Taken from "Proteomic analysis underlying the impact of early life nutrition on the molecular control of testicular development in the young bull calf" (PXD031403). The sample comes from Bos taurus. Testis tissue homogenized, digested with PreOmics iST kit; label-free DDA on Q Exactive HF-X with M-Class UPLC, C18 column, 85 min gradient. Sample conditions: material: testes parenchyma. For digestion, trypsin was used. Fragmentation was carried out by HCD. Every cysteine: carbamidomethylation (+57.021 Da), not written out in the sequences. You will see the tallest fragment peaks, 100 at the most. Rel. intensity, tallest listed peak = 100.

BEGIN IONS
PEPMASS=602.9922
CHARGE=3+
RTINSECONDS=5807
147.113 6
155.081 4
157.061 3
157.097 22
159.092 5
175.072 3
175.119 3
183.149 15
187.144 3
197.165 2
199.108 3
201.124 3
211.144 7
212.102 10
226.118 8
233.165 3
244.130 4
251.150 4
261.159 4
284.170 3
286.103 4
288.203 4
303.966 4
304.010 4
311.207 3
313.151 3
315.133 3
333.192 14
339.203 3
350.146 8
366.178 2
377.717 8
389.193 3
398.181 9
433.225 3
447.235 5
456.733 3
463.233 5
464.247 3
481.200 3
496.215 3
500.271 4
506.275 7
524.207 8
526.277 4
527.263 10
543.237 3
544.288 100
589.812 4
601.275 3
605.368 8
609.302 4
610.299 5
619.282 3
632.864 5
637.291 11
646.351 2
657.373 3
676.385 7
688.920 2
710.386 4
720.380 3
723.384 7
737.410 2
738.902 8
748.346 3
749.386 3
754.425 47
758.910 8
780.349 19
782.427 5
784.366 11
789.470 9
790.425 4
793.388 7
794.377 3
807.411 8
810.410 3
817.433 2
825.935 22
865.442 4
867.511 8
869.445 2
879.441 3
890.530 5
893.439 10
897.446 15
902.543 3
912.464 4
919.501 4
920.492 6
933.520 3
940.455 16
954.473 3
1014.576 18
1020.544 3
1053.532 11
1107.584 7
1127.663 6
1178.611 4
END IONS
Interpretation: GVSSPDHIFLPIPNWK
Certainty: very strong
Modifications: none; Calculated mass: 1805.9465 Da; Precursor error: +4.6 ppm; Bonds covered: 13 of 15; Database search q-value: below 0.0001; Measured neutral mass: 1805.955 Da
Peak labels:
147.113: y1
157.061: internal SS-18
157.097: b2
159.092: imm W
175.072: internal SS
183.149: internal LP-28
211.144: internal LP
212.102: internal PN
226.118: b3-18
233.165: internal IF-28
244.130: b3
251.150: internal HI
261.159: internal IF
313.151: b4-18
333.192: y2
350.146: internal PDH
366.178: internal DHI
377.717: y6^2
398.181: internal PNW
447.235: y3
463.233: internal PDHI
526.277: y4-18
543.237: b6
544.288: y4
610.299: internal PDHIF
632.864: y10^2
657.373: y5
723.384: internal PDHIFL
738.902: y12^2
754.425: y6
782.427: y13^2
793.388: b8
825.935: y14^2
867.511: y7
912.464: a9
940.455: b9
1014.576: y8
1053.532: b10
1127.663: y9